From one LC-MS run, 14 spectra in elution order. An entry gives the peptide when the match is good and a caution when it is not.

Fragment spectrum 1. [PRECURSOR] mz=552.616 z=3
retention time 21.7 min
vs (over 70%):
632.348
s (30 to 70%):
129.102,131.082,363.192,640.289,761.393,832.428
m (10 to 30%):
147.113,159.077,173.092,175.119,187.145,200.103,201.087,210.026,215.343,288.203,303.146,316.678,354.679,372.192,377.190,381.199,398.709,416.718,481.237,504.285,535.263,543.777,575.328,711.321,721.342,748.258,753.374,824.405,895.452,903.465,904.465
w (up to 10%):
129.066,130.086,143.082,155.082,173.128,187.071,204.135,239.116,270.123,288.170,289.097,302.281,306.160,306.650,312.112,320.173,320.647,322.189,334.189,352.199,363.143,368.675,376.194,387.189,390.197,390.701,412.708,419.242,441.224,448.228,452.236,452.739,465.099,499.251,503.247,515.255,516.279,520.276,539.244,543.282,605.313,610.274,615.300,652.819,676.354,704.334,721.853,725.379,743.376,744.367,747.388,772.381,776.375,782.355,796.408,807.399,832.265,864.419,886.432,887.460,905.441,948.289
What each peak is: {"129.066": "internal GA", "129.102": "y1-H2O", "130.086": "y1-NH3", "131.082": "internal AS-CO", "143.082": "internal AA", "147.113": "y1", "159.077": "internal AS", "173.092": "internal AE-CO", "187.071": "internal EG", "187.145": "a2", "201.087": "internal AE", "239.116": "internal TH", "288.170": "y5^2", "289.097": "internal C[Propionamide]N", "312.112": "internal HC[Propionamide]", "316.678": "y6^2", "320.647": "b5^2", "334.189": "b3-H2O", "352.199": "b3", "368.675": "b6-NH3^2", "372.192": "y7-H2O^2", "377.190": "b6^2", "381.199": "y7^2", "412.708": "b7^2", "416.718": "y8^2", "448.228": "b8^2", "452.236": "y9^2", "481.237": "y13^3", "504.285": "y4", "539.244": "internal HC[Propionamide]NI", "575.328": "y5", "632.348": "y6", "640.289": "b5", "652.819": "y12^2", "725.379": "a6", "743.376": "y7-H2O", "744.367": "y7-NH3", "753.374": "b6", "761.393": "y7", "824.405": "b7", "832.428": "y8", "886.432": "y9-NH3", "895.452": "b8", "903.465": "y9"}
Putative IDs:
#1 LTHC[Propionamide]NIAAEGASNRK [75%]

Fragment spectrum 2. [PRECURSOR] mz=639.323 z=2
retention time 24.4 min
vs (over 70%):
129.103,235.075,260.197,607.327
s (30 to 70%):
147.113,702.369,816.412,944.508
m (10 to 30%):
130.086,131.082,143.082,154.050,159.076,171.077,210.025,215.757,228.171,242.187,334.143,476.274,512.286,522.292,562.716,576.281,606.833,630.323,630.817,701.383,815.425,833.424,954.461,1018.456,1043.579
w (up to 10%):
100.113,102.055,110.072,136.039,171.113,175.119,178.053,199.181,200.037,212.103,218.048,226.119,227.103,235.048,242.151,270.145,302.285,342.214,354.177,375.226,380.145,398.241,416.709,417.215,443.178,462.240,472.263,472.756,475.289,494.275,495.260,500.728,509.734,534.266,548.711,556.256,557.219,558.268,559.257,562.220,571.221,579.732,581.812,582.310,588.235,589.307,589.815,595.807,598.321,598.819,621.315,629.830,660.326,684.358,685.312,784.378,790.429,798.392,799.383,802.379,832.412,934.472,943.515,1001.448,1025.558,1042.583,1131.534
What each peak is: {"102.055": "immonium E", "129.103": "y1-H2O", "130.086": "y1-NH3", "147.113": "y1", "171.077": "b2-CH4SO", "212.103": "internal NP", "227.103": "internal PE", "228.171": "internal VK", "235.075": "b2", "242.187": "y2-H2O", "260.197": "y2", "270.145": "b3-CH4SO", "334.143": "b3", "342.214": "internal VKN", "375.226": "y3", "398.241": "b4-CH4SO", "443.178": "internal PETN[Deamidated]", "462.240": "b4", "472.756": "y8^2", "476.274": "y4", "500.728": "b9-H2O^2", "509.734": "b9^2", "512.286": "b5-CH4SO", "522.292": "y9^2", "558.268": "b5-H2O", "559.257": "b5-NH3", "576.281": "b5", "595.807": "y10^2", "607.327": "p-CH4SO^2", "630.323": "p-H2O^2", "630.817": "p-NH3^2", "684.358": "y6-H2O", "702.369": "y6", "798.392": "y7-H2O", "799.383": "y7-NH3", "802.379": "b7", "816.412": "y7", "944.508": "y8", "954.461": "b9-CH4SO", "1018.456": "b9", "1025.558": "y9-H2O", "1043.579": "y9", "1131.534": "b10"}
Putative IDs:
#1 SM[Oxidation]VKNPETN[Deamidated]LK [99%]
Molecular formula: C53H92N14O20S
Intensity explained: 68%
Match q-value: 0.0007
Organism: Ectocarpus siliculosus

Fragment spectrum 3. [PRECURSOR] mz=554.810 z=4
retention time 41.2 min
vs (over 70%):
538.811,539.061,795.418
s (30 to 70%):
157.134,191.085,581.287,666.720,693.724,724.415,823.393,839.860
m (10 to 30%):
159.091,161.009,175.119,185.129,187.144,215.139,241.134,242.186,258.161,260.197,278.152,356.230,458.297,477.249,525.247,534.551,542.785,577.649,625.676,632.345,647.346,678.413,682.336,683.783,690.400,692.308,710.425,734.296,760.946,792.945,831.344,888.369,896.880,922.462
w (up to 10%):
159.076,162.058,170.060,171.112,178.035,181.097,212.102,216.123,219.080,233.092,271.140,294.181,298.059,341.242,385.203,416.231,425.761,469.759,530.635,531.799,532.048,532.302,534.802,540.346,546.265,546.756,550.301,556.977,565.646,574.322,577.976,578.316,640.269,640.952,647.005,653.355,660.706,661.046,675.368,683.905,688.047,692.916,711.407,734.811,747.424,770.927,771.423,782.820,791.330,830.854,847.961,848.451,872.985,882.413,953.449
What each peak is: {"191.085": "a2", "219.080": "b2", "242.186": "y2-H2O", "260.197": "y2", "385.203": "y6^2", "458.297": "y4", "538.811": "p-CH4SO^4", "539.061": "p-CH4SO^4 isotope", "632.345": "y5", "666.720": "y17^3", "690.400": "y18^3", "724.415": "b13^2", "792.945": "b14^2"}
Putative IDs:
#1 M[Oxidation]APRPTQLLRPAVHC[Propionamide]PTIK [40%]

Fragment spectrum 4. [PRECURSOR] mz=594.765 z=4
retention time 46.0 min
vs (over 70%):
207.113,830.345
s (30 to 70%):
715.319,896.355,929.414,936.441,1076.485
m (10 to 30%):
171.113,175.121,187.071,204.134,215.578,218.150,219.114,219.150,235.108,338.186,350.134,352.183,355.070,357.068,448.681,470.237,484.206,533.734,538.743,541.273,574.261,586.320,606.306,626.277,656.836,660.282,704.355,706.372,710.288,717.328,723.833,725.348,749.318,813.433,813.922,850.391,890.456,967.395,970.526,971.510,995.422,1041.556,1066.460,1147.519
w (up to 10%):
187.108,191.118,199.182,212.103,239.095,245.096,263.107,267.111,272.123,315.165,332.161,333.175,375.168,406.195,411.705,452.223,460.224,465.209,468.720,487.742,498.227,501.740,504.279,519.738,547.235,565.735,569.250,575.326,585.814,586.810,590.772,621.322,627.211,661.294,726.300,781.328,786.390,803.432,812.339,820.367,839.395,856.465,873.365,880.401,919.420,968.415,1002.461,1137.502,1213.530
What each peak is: {"187.108": "y2-NH3", "204.134": "y2", "207.113": "a2", "235.108": "b2", "315.165": "y3-H2O", "333.175": "y3", "350.134": "b3", "452.223": "y4-H2O", "465.209": "y8^2", "470.237": "y4", "538.743": "y9^2", "541.273": "y5", "565.735": "b9^2", "574.261": "y10^2", "715.319": "y6", "812.339": "y7-H2O", "830.345": "y7", "929.414": "y8", "1066.460": "b9-CH4SO", "1076.485": "y9", "1147.519": "y10"}
Putative IDs:
#1 YADAYRNEM[Oxidation]VAFVDC[Propionamide]AHEGK [75%]

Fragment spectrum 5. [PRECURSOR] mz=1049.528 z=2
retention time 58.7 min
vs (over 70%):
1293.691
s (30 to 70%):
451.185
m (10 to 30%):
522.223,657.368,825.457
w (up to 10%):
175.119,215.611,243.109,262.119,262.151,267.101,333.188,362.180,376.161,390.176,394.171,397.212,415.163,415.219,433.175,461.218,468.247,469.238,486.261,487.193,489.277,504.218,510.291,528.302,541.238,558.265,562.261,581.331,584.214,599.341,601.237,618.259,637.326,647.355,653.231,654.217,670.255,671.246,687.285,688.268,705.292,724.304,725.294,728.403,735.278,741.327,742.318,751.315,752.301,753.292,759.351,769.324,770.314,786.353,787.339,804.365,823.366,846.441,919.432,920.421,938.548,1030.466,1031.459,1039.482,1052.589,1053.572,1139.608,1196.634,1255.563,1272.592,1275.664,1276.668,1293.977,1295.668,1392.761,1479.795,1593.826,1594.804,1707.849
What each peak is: {"175.119": "y1", "243.109": "b3", "262.119": "internal NF", "262.151": "y2", "333.188": "y3", "362.180": "a4", "376.161": "internal NFN", "390.176": "b4", "469.238": "internal PGSNL", "487.193": "b5-NH3", "489.277": "y5", "504.218": "b5", "601.237": "b6-NH3", "618.259": "b6", "647.355": "y14^2", "657.368": "y7", "687.285": "b7-H2O", "688.268": "b7-NH3", "705.292": "b7", "728.403": "y8", "786.353": "b8-H2O", "787.339": "b8-NH3", "804.365": "b8", "825.457": "y9", "938.548": "y10", "1052.589": "y11", "1139.608": "y12", "1196.634": "y13", "1255.563": "b13-NH3", "1272.592": "b13", "1275.664": "y14-H2O", "1276.668": "y14-NH3", "1293.691": "y14", "1392.761": "y15", "1479.795": "y16", "1593.826": "y17"}
Putative IDs:
#1 GANFNNSVPGSNLPAPAGVASR as its M+1 isotope [99%]
Molecular formula: C89H141N29O30
Intensity explained: 56%
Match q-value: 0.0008
Organism: Ectocarpus siliculosus

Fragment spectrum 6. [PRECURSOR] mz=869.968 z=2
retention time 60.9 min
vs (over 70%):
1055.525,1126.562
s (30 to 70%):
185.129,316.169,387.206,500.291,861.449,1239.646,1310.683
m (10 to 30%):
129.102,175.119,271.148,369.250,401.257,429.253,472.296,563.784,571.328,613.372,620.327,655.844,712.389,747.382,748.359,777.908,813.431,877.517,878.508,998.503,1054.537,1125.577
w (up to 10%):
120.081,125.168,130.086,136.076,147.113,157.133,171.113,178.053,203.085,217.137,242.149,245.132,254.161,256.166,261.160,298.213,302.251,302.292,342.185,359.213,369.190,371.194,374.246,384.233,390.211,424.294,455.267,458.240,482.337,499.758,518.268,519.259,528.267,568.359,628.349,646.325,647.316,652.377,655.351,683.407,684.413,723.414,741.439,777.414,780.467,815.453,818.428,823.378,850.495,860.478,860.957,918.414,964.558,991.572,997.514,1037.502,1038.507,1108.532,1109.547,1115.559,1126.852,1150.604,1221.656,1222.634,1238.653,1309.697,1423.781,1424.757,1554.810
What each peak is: {"157.133": "a2", "175.119": "y1", "185.129": "b2", "203.085": "internal AM", "217.137": "internal ML-CO", "242.149": "internal IAG", "245.132": "internal ML", "256.166": "internal AIA", "298.213": "internal LAI", "316.169": "b3", "369.250": "internal LAIA", "387.206": "internal AMLA", "390.211": "y3", "401.257": "a4", "429.253": "b4", "472.296": "a5", "499.758": "y8^2", "500.291": "b5", "518.268": "y4", "519.259": "y9-H2O^2", "528.267": "y9^2", "563.784": "y10^2", "613.372": "b6", "620.327": "y11^2", "647.316": "y5", "655.844": "y12^2", "684.413": "b7", "712.389": "y13^2", "741.439": "b8", "748.359": "y6", "777.908": "y14^2", "813.431": "y15^2", "860.478": "b9-H2O", "860.957": "p-H2O^2", "861.449": "y7", "991.572": "b10", "998.503": "y8", "1038.507": "y9-NH3", "1055.525": "y9", "1109.547": "y10-NH3", "1126.562": "y10", "1221.656": "b12", "1239.646": "y11", "1310.683": "y12", "1423.781": "y13", "1554.810": "y14"}
Putative IDs:
#1 IAMLAIAGHLTQ[Deamidated]QNTR [85%]
#2 IAMLAIAGHLTQQ[Deamidated]NTR [10%]
Molecular formula: C74H127N23O23S
Intensity explained: 70%
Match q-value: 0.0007

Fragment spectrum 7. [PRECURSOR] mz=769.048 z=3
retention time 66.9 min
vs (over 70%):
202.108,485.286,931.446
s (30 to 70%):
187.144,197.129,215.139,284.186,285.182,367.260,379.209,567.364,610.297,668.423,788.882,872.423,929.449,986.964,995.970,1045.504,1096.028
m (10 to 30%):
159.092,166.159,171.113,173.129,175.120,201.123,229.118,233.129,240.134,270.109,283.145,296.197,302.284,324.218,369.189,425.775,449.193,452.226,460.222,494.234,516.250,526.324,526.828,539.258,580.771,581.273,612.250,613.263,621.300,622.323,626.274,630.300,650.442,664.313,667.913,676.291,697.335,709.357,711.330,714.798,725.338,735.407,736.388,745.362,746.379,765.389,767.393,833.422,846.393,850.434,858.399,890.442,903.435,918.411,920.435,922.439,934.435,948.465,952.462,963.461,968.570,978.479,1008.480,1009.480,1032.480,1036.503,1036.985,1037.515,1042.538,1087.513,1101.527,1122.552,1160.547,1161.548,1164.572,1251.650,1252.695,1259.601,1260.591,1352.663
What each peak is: {"159.092": "immonium W", "175.120": "y1", "187.144": "a2", "197.129": "b2-H2O", "215.139": "b2", "296.197": "b3-H2O", "379.209": "y3", "494.234": "y4", "622.323": "y5", "664.313": "y17^3", "697.335": "y18^3", "735.407": "y6", "745.362": "y12^2", "788.882": "y13^2", "833.422": "y7-NH3", "846.393": "y14^2", "850.434": "y7", "922.439": "y16-H2O^2", "931.446": "y16^2", "952.462": "b9", "963.461": "b17^2", "986.964": "y17-H2O^2", "995.970": "y17^2", "1036.503": "y18-H2O^2", "1036.985": "b18^2", "1045.504": "y18^2", "1087.513": "y19-NH3^2", "1096.028": "y19^2", "1122.552": "b11-H2O", "1164.572": "y9", "1352.663": "y11"}
Putative IDs:
#1 ITVEGLDSHTSWQDLKDFGR as its M+1 isotope [99%]
Molecular formula: C101H154N28O34
Intensity explained: 34%
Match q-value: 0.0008
Organism: Ectocarpus siliculosus

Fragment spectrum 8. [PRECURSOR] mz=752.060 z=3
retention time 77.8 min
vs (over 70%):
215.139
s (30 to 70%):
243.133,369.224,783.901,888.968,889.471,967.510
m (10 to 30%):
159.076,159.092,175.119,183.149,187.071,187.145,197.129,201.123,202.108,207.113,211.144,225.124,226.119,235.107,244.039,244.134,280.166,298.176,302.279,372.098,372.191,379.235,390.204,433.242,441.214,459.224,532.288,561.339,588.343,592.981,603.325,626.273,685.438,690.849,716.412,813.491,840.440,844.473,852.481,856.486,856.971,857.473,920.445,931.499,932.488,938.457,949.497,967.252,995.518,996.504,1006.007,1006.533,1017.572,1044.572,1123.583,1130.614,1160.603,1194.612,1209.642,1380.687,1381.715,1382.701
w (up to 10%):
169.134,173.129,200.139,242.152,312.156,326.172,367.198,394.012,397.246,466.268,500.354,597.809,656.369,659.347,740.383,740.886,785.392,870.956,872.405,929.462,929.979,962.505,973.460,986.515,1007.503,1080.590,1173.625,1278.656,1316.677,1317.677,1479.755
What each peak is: {"159.092": "immonium W", "200.139": "y2-H2O", "201.123": "y2-NH3", "215.139": "a2", "225.124": "b2-H2O", "243.133": "b2", "280.166": "internal SPL-H2O", "298.176": "internal SPL", "372.191": "b3-H2O", "390.204": "b3", "397.246": "internal PLSV", "433.242": "y5", "459.224": "b4-H2O", "561.339": "y6", "597.809": "y12^2", "690.849": "y13^2", "740.383": "y14^2", "740.886": "y14^2 isotope", "783.901": "y15^2", "840.440": "y16^2", "856.971": "y17-CH4SO^2", "857.473": "y17-CH4SO^2 isotope", "888.968": "y17^2", "889.471": "y17^2 isotope", "932.488": "y18^2", "995.518": "y10", "1006.007": "y19^2", "1123.583": "y11", "1130.614": "y12-CH4SO", "1194.612": "y12", "1380.687": "y13", "1479.755": "y14"}
Putative IDs:
#1 ELFSPLSVWAQSM[Oxidation]SIKGTGAK as its M+1 isotope [99%]
Molecular formula: C101H161N25O31S
Intensity explained: 44%
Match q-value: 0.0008
Organism: Ectocarpus siliculosus

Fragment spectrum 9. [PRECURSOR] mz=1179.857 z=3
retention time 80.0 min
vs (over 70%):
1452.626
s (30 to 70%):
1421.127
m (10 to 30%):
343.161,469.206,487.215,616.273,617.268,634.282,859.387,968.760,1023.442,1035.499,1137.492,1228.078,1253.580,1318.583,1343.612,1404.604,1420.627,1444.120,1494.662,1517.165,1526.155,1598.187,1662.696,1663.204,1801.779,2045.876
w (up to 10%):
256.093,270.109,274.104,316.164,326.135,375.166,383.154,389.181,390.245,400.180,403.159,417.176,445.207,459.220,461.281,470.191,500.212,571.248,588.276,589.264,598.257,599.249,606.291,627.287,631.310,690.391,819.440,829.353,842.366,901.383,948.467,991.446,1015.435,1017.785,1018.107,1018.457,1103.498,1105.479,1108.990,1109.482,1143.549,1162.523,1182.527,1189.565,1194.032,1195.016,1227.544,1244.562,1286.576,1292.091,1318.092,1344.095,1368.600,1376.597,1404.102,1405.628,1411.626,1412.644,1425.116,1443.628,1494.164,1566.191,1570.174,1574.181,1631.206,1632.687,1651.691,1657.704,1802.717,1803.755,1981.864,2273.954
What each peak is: {"256.093": "internal EGS-H2O", "270.109": "internal PGD", "274.104": "internal EGS", "326.135": "b3-NH3", "343.161": "b3", "383.154": "b4-NH3", "389.181": "internal GSFP", "390.245": "y3", "400.180": "b4", "417.176": "internal FPGD", "459.220": "a5", "461.281": "y4", "469.206": "b5-H2O", "470.191": "b5-NH3", "487.215": "b5", "616.273": "b6-H2O", "617.268": "b6-NH3", "627.287": "y11^2", "631.310": "internal PGDFTL", "634.282": "b6", "690.391": "y6", "819.440": "y7", "829.353": "y14^2", "901.383": "y16^2", "948.467": "y8", "991.446": "y18-CH4SO^2", "1023.442": "y18^2", "1035.499": "y9", "1105.479": "y21-CH4SO^2", "1108.990": "y20^2", "1109.482": "y20^2 isotope", "1137.492": "y21^2", "1182.527": "y10", "1194.032": "y22^2", "1244.562": "y23^2", "1253.580": "y11", "1318.092": "y24^2", "1318.583": "y24^2 isotope", "1368.600": "y12", "1404.102": "y26^2", "1404.604": "y26^2 isotope", "1420.627": "y27-CH4SO^2", "1421.127": "y27-CH4SO^2 isotope", "1443.628": "y27-H2O^2", "1444.120": "y27-NH3^2", "1452.626": "y27^2", "1494.164": "y28-CH4SO^2", "1494.662": "y28-CH4SO^2 isotope", "1517.165": "y28-H2O^2", "1526.155": "y28^2", "1566.191": "y30-CH4SO^2", "1598.187": "y30^2", "1657.704": "y14", "1662.696": "y31^2", "1663.204": "y31^2 isotope", "1801.779": "y16", "2045.876": "y18", "2273.954": "y21"}
Putative IDs:
#1 NVEGSFPGDFTLGGNPFGSSW[Oxidation]DAM[Oxidation]SEETQASKR [75%]

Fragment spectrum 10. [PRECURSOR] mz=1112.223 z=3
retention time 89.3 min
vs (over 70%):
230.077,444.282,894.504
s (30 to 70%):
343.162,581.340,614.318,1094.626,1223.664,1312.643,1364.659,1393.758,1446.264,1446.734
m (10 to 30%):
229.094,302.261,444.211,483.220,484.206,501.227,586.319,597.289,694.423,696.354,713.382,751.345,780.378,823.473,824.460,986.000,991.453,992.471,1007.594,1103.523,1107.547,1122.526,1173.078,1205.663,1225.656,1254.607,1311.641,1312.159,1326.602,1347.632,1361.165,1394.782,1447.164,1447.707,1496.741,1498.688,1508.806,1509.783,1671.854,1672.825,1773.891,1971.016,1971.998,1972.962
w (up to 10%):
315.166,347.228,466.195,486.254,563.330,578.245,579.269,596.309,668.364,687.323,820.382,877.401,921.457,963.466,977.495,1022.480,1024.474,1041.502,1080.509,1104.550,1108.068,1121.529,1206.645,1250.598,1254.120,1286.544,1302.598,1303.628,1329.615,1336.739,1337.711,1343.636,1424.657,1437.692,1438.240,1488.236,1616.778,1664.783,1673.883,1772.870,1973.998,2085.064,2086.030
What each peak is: {"230.077": "b2", "315.166": "a3", "343.162": "b3", "347.228": "y3", "444.211": "b4", "444.282": "y4", "483.220": "b5-H2O", "484.206": "b5-NH3", "501.227": "b5", "563.330": "y5-H2O", "578.245": "internal PTTYD", "581.340": "y5", "586.319": "a6", "596.309": "b6-H2O", "597.289": "b6-NH3", "614.318": "b6", "694.423": "y6", "696.354": "b7-NH3", "713.382": "b7", "823.473": "y7", "894.504": "y8", "977.495": "y18-NH3^2", "986.000": "y18^2", "991.453": "b9", "1007.594": "y9", "1094.626": "y10", "1122.526": "b10", "1205.663": "y11-H2O", "1206.645": "y11-NH3", "1223.664": "y11", "1250.598": "b11", "1254.120": "y22^2", "1311.641": "y23^2", "1336.739": "y12", "1347.632": "b12-NH3", "1361.165": "y24^2", "1364.659": "b12", "1393.758": "y13", "1437.692": "b26-NH3^2", "1488.236": "y27-NH3^2", "1496.741": "y27^2", "1508.806": "y14", "1671.854": "y15", "1971.016": "y18", "2085.064": "y19"}
Putative IDs:
#1 NN[Deamidated]ITGLVDYMKNPTTYDGLESIAEIHPSIK [90%]
#2 N[Deamidated]NITGLVDYMKNPTTYDGLESIAEIHPSIK [10%]
Molecular formula: C147H232N36O50S
Intensity explained: 61%
Organism: Ectocarpus siliculosus

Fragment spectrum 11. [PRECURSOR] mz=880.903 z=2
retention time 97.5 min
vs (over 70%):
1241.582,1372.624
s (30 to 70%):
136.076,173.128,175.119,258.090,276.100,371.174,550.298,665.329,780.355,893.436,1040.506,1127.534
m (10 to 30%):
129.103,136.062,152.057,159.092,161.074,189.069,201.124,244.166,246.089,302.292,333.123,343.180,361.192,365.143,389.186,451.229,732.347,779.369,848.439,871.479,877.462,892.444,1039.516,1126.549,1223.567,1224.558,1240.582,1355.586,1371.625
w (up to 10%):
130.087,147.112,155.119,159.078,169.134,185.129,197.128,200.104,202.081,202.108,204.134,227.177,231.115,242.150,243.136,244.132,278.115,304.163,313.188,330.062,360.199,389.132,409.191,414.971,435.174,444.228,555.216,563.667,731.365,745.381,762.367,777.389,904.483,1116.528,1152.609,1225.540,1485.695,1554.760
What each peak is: {"161.074": "a2", "173.128": "internal SI-CO", "175.119": "y1", "189.069": "b2", "201.124": "internal SI", "202.081": "internal NS", "246.089": "internal MN", "258.090": "b3-H2O", "276.100": "b3", "304.163": "y2", "333.123": "internal MNS", "361.192": "a4", "371.174": "b4-H2O", "389.186": "b4", "451.229": "y3", "550.298": "y4", "665.329": "y5", "780.355": "y6", "893.436": "y7", "1040.506": "y8", "1127.534": "y9", "1223.567": "y10-H2O", "1224.558": "y10-NH3", "1241.582": "y10", "1355.586": "y11-NH3", "1372.624": "y11", "1485.695": "y12"}
Putative IDs:
#1 GMSIMNSFIN[Deamidated]DVFER [98%]
Molecular formula: C76H117N19O25S2
Intensity explained: 61%
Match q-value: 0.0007
Organism: Ectocarpus siliculosus

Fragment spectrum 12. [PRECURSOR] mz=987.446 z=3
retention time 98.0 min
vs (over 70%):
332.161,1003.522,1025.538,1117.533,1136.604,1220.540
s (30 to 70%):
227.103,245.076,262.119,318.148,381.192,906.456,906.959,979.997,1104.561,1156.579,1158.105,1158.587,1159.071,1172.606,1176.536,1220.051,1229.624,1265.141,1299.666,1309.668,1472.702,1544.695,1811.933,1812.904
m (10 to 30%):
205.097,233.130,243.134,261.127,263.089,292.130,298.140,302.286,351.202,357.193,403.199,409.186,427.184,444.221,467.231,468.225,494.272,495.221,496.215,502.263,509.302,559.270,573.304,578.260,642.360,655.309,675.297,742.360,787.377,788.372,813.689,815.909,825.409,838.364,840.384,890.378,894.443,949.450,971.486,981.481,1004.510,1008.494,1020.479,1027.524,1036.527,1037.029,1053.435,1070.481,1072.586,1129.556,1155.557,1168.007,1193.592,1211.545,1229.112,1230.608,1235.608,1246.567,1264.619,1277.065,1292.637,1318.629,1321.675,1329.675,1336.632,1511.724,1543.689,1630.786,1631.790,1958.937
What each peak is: {"245.076": "b2-H2O", "261.127": "y2-NH3", "263.089": "b2", "559.270": "y9^2", "655.309": "y5", "890.378": "b7", "949.450": "y7", "1020.479": "y8", "1053.435": "b8", "1117.533": "y9", "1246.567": "y10", "1543.689": "y13", "1544.695": "y13 isotope"}
Putative IDs:
#1 MMLEEQQYQFSPEAEPAFFDYVMK as its M+2 isotope [90%]
Molecular formula: C135H192N28O41S3
Intensity explained: 12%
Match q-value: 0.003
Organism: Ectocarpus siliculosus

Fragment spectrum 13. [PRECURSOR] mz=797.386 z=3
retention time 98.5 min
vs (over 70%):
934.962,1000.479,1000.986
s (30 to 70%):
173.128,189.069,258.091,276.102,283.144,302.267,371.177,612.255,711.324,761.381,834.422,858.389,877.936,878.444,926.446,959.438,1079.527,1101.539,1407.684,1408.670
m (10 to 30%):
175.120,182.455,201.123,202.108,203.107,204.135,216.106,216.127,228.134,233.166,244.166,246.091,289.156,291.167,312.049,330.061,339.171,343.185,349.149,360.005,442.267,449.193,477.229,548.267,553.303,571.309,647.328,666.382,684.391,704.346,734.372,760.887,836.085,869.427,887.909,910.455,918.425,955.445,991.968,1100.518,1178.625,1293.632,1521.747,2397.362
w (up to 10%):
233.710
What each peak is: {"173.128": "internal SI-CO", "189.069": "b2", "201.123": "internal SI", "204.135": "y2", "228.134": "internal IN", "246.091": "internal MN", "258.091": "b3-H2O", "276.102": "b3", "291.167": "y3", "349.149": "internal NSF", "371.177": "b4-H2O", "477.229": "y5", "548.267": "y6", "647.328": "y7", "704.346": "y13^2", "760.887": "y14^2", "834.422": "y15^2", "869.427": "y16-NH3^2", "877.936": "y16^2", "878.444": "y16^2 isotope", "926.446": "y17-NH3^2", "934.962": "y17^2", "991.968": "y18-NH3^2", "1000.479": "y18^2", "1000.986": "y18^2 isotope", "1178.625": "y11", "1293.632": "y12", "1407.684": "y13"}
Putative IDs:
#1 GMSIMNSFINDVFERVAGESGK as its M+2 isotope [99%]
Molecular formula: C102H162N28O34S2
Intensity explained: 53%
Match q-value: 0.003
Organism: Ectocarpus siliculosus

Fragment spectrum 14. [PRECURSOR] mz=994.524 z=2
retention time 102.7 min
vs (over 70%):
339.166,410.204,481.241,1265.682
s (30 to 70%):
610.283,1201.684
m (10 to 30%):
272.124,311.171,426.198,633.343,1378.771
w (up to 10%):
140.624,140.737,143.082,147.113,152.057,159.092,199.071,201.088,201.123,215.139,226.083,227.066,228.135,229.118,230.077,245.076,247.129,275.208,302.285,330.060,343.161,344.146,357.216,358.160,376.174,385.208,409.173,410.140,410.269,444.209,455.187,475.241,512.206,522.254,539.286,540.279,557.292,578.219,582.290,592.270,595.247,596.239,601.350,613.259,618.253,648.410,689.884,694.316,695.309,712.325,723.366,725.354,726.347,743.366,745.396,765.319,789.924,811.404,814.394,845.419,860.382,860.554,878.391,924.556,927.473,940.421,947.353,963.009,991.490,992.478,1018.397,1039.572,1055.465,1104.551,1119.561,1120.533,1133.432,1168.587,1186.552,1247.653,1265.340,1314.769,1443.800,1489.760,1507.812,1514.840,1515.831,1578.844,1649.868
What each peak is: {"143.082": "internal AA", "147.113": "y1", "201.088": "internal AE", "201.123": "internal DL-CO", "226.083": "b3", "227.066": "internal ED-H2O", "229.118": "internal DL", "245.076": "internal ED", "272.124": "internal AAE", "275.208": "y2", "311.171": "a4", "339.166": "b4", "358.160": "internal EDL", "385.208": "internal LAAE", "410.204": "b5", "481.241": "b6", "582.290": "a7", "592.270": "b7-H2O", "610.283": "b7", "633.343": "y10^2", "648.410": "y5", "689.884": "y11^2", "723.366": "b8", "745.396": "y12-H2O^2", "789.924": "y13^2", "860.554": "y7-CH4SO", "924.556": "y7", "1201.684": "y10-CH4SO", "1265.682": "y10", "1314.769": "y11-CH4SO", "1378.771": "y11", "1443.800": "y12-CH4SO", "1507.812": "y12", "1514.840": "y13-CH4SO", "1515.831": "y13-CH4SO isotope", "1578.844": "y13", "1649.868": "y14"}
Putative IDs:
#1 AN[Ammonia-loss]GLAAEIPEDLYM[Oxidation]LIKK [70%]

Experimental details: Sample from Ectocarpus siliculosus. Experimental condition: strain: Ec32; material: histones from isolated nuclei; extract: acid-extracted histones, SDS-PAGE gel band, protease digest. The digest was prepared with trypsin. Instrument used: Q Exactive HF-X. Fragmentation used: HCD.